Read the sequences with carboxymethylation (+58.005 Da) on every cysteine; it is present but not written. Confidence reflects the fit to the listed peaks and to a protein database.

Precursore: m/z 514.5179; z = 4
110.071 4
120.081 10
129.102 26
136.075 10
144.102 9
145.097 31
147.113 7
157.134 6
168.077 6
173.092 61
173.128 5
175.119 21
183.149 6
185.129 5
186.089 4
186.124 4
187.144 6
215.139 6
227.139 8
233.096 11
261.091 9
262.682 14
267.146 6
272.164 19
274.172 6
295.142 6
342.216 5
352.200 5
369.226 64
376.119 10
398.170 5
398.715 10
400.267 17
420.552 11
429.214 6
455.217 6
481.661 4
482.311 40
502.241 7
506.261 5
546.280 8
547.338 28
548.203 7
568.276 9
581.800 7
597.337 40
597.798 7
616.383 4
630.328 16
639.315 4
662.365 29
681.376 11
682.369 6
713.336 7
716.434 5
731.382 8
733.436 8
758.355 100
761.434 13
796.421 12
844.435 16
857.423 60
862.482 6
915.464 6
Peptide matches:
1. (fo)-GKKPIEDPANDTVDFPKR (favoured, 65%)
2. GKK(fo)PIEDPANDTVDFPKR (outside chance, 10%)
Same sequence; the site is what is uncertain.
Measured neutral mass: 2054.042 Da
Peak identities (first sequence): y1 = 175.12, y3 = 400.27, y4 = 547.34, y4 2+ = 274.17, y5 = 662.37, y6 = 761.43, y7 = 862.48, y9 2+ = 546.28, y10 2+ = 581.80, y11 2+ = 630.33, y11 3+ = 420.55, y15 2+ = 857.42, b3 = 342.22, b7 = 796.42, b7 2+ = 398.72, b12-NH3 2+ = 639.32, a2 = 186.12, DPAN internal = 398.17, PIED internal = 455.22, immonium F = 120.08

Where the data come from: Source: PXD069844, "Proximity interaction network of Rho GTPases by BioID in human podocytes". Biological source: Homo sapiens. Sample conditions: material: immortalized podocytes, streptavidin pulldown; treatment: BioID bait Cdc42; genotype: wild type. Peptides were produced with trypsin as the protease. Spectra from Orbitrap Fusion.